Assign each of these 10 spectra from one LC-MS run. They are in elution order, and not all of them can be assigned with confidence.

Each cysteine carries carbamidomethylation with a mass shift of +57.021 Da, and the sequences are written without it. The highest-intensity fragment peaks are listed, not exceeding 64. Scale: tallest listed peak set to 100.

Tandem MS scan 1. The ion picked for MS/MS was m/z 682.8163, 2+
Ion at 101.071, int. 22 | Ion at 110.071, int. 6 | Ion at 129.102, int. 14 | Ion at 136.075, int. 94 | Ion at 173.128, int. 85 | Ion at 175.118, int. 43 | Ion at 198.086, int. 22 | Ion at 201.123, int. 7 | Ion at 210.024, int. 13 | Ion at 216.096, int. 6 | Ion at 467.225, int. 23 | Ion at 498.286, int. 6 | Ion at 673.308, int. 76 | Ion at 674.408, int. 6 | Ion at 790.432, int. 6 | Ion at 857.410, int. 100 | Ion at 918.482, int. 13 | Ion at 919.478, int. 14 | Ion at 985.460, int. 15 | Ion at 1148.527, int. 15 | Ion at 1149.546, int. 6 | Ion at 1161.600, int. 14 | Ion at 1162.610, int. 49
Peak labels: a1 (101.07), imm(Y) (136.08), y1 (175.12), b2-H2O (198.09), b2 (216.10), y3 (467.23), precursor-H2O++ (673.31), y7 (857.41), y8 (985.46), y9 (1148.53)
Possible identities:
1) QSYQGSFVYER isolated at M+1: 0.99
Mods: none | Source protein: Sigma factor AlgU regulatory protein MucB (mucB, Q88MY9) | Position in protein: 42-52 | Protein's organism: Pseudomonas putida

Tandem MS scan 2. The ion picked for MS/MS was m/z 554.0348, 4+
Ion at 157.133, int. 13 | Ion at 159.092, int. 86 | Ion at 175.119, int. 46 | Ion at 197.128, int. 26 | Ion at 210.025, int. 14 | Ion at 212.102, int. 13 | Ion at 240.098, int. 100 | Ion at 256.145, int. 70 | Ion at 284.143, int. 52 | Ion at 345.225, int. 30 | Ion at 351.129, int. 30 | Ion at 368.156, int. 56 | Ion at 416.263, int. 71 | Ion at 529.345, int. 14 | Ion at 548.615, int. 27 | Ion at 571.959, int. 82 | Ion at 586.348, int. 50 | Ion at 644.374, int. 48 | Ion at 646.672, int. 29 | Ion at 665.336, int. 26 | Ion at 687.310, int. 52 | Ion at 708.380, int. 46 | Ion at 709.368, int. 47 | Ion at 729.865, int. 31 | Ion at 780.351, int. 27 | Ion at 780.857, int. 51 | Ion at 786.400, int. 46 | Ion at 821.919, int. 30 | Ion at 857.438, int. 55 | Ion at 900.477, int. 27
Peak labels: imm(W) (159.09), NP internal (212.10), b2-H2O (240.10), b3-H2O (368.16), y14+++ (571.96), y4 (586.35), y10++ (665.34), y11++ (729.87), y12++ (786.40), y13++ (821.92), y14++ (857.44), y7 (900.48)
Possible identities:
1) EQQIAALEKDWAENPRWK isolated at M+1: 0.90
Mods: none | Source protein: Isocitrate lyase (aceA, Q88FI0) | Position in protein: 6-23 | Protein's organism: Pseudomonas putida

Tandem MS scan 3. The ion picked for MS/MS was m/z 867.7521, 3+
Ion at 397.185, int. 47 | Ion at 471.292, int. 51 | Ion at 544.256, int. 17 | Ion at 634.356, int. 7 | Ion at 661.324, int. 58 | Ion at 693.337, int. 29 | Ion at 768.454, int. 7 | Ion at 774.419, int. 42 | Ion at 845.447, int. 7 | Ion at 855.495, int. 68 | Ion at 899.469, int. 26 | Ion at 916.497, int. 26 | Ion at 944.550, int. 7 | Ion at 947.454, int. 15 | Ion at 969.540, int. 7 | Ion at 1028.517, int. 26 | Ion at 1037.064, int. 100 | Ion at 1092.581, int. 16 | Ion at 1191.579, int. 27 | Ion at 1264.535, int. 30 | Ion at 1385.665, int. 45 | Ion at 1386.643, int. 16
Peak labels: y6 (661.32), y13++ (693.34), y7 (774.42), y8 (845.45), y20++ (1028.52), y13 (1385.67)
Possible identities:
1) GECVVLVGGWSAPEGEQAISAEAQR isolated at M+1: 0.60

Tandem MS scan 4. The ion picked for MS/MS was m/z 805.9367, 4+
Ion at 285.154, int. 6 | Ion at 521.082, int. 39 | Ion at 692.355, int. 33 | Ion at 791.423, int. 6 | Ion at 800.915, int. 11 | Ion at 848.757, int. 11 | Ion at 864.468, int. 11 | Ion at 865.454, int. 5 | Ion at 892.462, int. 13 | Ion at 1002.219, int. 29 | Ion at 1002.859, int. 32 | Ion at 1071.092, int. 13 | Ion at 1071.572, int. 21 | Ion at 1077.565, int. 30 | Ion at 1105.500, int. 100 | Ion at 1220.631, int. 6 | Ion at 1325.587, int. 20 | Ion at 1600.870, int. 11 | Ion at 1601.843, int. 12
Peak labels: b3 (285.15), y7 (692.36), y8 (791.42), y16++ (800.92), y9 (892.46), y30+++ (1002.22), y21++ (1071.09), b11 (1077.57), y16 (1600.87)
Possible identities:
1) NVAAVSVHADLPPFAKPGQVVDITVSSIGNSK isolated at M+3: 0.55

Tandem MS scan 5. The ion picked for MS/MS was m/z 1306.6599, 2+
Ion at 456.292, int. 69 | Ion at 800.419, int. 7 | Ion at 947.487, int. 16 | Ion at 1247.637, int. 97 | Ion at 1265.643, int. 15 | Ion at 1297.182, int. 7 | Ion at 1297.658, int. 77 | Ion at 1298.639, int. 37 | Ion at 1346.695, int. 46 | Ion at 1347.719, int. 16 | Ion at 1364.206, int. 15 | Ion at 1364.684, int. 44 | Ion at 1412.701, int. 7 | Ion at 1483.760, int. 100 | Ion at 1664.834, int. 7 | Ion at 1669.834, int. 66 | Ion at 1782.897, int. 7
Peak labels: y4 (456.29), y7 (800.42), y8 (947.49), y11 (1247.64), b11 (1265.64), precursor-NH3++ (1297.66), y12 (1346.70), b12 (1364.68), y13 (1483.76), b15 (1664.83), y14 (1669.83), y15 (1782.90)
Possible identities:
1) ALTEQANTLWHVSNVFTNEPALR isolated at M+1: 0.60

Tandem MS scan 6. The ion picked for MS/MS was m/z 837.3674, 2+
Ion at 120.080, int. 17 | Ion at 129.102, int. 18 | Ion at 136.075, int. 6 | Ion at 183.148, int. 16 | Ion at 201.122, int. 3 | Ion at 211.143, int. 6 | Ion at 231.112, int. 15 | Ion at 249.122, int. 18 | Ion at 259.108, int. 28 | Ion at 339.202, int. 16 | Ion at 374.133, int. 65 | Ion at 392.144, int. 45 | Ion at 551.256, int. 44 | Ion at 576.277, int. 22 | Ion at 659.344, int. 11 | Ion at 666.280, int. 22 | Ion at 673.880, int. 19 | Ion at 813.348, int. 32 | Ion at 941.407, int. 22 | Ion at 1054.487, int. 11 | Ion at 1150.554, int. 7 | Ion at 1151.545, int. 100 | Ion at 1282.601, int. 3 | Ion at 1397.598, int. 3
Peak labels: imm(F) (120.08), PL-CO internal (183.15), PL internal (211.14), a2 (249.12), b2-H2O (259.11), PLQ internal (339.20), b3-H2O (374.13), b3 (392.14), y4 (551.26), y9++ (576.28), y5 (666.28), y6 (813.35), y7 (941.41), y8 (1054.49), y9 (1151.55), y10 (1282.60), y11 (1397.60)
Possible identities:
1) EFDMPLQFN[+0.9840]NFRD: 0.50
2) EFDMPIQFN[+0.9840]NFRD: 0.50

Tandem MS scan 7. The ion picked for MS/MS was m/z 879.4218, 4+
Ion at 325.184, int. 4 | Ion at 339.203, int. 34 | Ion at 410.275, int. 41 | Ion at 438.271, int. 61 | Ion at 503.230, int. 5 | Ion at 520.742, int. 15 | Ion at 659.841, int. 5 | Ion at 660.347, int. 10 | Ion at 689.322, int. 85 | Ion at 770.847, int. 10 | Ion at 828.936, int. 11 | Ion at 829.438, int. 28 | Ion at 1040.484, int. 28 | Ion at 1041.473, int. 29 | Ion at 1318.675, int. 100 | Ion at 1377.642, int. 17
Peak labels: b10++ (503.23), y9++ (520.74), b13++ (689.32), y9 (1040.48), b13 (1377.64)
Possible identities:
1) ATDHIAGMHAMIQTLIDKGYAYAPGNGDVYYR isolated at M+2: 0.55

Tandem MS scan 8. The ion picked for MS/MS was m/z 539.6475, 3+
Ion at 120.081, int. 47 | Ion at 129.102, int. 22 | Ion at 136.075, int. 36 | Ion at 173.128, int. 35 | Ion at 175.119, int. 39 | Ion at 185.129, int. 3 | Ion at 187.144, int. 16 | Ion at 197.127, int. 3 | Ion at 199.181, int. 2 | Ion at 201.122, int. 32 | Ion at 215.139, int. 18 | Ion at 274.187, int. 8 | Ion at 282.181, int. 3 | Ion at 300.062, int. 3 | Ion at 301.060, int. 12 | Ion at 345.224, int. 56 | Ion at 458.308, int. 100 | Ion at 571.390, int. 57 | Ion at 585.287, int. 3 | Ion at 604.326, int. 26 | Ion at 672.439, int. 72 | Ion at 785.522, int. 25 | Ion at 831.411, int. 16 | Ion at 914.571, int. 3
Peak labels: a2 (173.13), y1 (175.12), LA internal (185.13), LT-CO internal (187.14), LT-H2O internal (197.13), b2 (201.12), LT internal (215.14), y2 (274.19), b3-H2O (282.18), y3 (345.22), y4 (458.31), y5 (571.39), b6-H2O (585.29), y6 (672.44), y7 (785.52), b8 (831.41), y8 (914.57)
Possible identities:
1) LSVTSDVELTLLAVR isolated at M+1: 0.95
Mods: none | Source protein: Response regulator GacA (uvrY, Q88FJ6) | Position in protein: 190-204 | Protein's organism: Pseudomonas putida

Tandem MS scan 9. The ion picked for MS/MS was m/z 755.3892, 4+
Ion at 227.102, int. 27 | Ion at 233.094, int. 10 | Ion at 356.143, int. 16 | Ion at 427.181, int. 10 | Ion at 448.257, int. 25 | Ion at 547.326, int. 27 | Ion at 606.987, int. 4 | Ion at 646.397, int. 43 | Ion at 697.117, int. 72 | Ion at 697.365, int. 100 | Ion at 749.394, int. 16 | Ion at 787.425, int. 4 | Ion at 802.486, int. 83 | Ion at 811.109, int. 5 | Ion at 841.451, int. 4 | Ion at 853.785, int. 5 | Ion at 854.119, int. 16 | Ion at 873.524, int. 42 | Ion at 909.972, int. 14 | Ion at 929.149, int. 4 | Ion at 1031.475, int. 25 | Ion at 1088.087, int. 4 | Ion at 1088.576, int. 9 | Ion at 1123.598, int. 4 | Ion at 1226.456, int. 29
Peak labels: b2 (233.09), y19+++ (606.99), y29++++ (697.12), y29++++ M+1 (697.37), y24+++ (749.39), y18++ (841.45), y27+++ (853.79), y27+++ M+1 (854.12), y19++ (909.97), y29+++ (929.15), y23++ (1088.09), y24++ (1123.60)
Possible identities:
1) MTPEEALAGVTVHAATALGLGDSHGSLQVGK isolated at M+1: 0.60

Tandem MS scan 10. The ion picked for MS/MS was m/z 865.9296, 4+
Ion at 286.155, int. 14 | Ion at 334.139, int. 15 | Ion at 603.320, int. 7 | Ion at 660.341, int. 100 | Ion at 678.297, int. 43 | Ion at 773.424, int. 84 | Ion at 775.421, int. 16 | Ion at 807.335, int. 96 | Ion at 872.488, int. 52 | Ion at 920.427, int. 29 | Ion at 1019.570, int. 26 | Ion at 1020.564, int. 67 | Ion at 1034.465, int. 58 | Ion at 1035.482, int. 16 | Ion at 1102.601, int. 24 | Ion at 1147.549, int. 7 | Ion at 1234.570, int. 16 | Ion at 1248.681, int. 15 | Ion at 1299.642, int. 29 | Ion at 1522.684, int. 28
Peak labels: b2 (286.16), y5 (678.30), y6 (807.34), y7 (920.43), y8 (1034.47), y9 (1147.55), y10 (1234.57), b14 (1299.64), y13 (1522.68)
Possible identities:
1) WVLTAGLGGMGGAQPLAATLAGACSLNIECQQSR isolated at M+2: 0.90
Mods: only the fixed ones | Source protein: Urocanate hydratase (hutU, Q88CZ6) | Position in protein: 169-202 | Protein's organism: Pseudomonas putida

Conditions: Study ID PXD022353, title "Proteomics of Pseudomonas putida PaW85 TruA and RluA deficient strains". Taxon: Pseudomonas putida KT2440. Sample conditions: strain: PaW85 (KT2440 isogenic); material: whole cells; genotype: truA deletion; medium: M9 glucose + casamino acids; time: mid-log phase. Digestion was done with trypsin. Instrument of acquisition: LTQ Orbitrap XL.